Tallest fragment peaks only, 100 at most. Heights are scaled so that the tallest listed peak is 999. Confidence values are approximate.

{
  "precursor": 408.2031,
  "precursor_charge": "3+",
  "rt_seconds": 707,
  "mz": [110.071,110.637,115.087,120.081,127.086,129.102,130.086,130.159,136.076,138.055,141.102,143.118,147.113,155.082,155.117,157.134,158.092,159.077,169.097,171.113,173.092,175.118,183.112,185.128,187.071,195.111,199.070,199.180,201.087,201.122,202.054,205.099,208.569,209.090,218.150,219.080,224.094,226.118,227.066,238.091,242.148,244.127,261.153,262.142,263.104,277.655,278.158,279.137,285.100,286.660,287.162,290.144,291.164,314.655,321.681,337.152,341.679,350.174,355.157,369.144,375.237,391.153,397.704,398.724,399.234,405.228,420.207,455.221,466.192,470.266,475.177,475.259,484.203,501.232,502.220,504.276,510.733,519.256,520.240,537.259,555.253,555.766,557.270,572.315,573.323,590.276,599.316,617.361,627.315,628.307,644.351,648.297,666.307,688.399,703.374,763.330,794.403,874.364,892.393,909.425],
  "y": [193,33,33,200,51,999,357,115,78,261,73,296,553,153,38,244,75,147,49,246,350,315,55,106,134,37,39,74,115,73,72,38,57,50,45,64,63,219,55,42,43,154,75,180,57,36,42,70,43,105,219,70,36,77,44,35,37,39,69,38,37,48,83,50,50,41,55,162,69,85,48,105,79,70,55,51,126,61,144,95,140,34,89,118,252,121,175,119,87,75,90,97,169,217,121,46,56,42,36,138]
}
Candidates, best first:
  IAEDKEQFDK	very high, 99%
Molecular formula: C53H83N13O20 | Backbone bonds with an ion: 8 of 9 | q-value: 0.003 | Order taken from the database: Q7-F8
Labelled peaks: 147.113 is y1 | 262.142 is y2 | 537.259 is y4 | 666.307 is y5 | 794.403 is y6 | 397.704 is y6(2+) | 909.425 is y7 | 455.221 is y7(2+) | 555.253 is y9(2+) | 185.128 is b2 | 129.102 is y1-18 | 130.086 is y1-17 | 244.127 is y2-18 | 519.256 is y4-18 | 520.240 is y4-17 | 648.297 is y5-18 | 892.393 is y7-17 | 510.733 is y8-18(2+) | 157.134 is a2 | 501.232 is DKEQ internal | 120.081 is imm F

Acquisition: Digestion was done with trypsin. Acquisition: HCD on Q Exactive.